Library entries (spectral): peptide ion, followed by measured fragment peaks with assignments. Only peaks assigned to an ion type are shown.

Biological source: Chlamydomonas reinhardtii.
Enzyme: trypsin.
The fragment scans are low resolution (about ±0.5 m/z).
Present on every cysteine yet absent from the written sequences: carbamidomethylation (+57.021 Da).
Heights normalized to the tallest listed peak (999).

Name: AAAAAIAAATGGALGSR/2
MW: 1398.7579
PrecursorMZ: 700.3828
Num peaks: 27
319.17 175 y3
432.36 184 y4
503.35 112 y5
540.32 153 b7
560.37 251 y6
611.35 205 b8
617.43 441 y7
618.46 131 y7 iso1
682.45 566 b9
683.44 148 b9 iso1
691.22 999 parent-H2O(2+)
718.46 749 y8
719.36 154 y8 iso1
765.51 132 b10-H2O
783.51 401 b10
784.48 113 b10 iso1
789.48 210 y9
822.60 235 b11-H2O
823.57 156 b11-H2O iso1
842.53 201 y10-H2O
860.49 187 y10
897.60 119 b12
931.53 150 y11
968.48 225 b13
1081.62 246 b14
1082.63 133 b14 iso1
1138.68 102 b15
Confidence in the match: very strong

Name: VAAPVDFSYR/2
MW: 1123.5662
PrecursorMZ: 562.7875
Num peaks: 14
171.08 74 b2
242.14 147 b3
425.24 38 y3
433.29 185 y7-H2O(2+)
442.41 874 y7(2+)
477.91 999 y8(2+)
553.39 69 b6
572.30 46 y4
687.32 72 y5
786.49 34 y6
883.49 650 y7
884.49 275 y7 iso1
954.54 184 y8
955.54 89 y8 iso1
Confidence in the match: very strong

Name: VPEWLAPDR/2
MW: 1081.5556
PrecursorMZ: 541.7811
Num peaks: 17
326.21 52 b3
387.23 193 y3
388.25 41 y3 iso1
458.23 296 y4
459.21 94 y4 iso1
492.46 999 y8(2+)
512.25 98 b4
571.33 238 y5
572.38 87 y5 iso1
597.39 55 a5
625.34 117 b5
696.42 64 b6
757.43 176 y6
758.41 100 y6 iso1
886.53 147 y7
887.48 77 y7 iso1
908.50 43 b8
Confidence in the match: very strong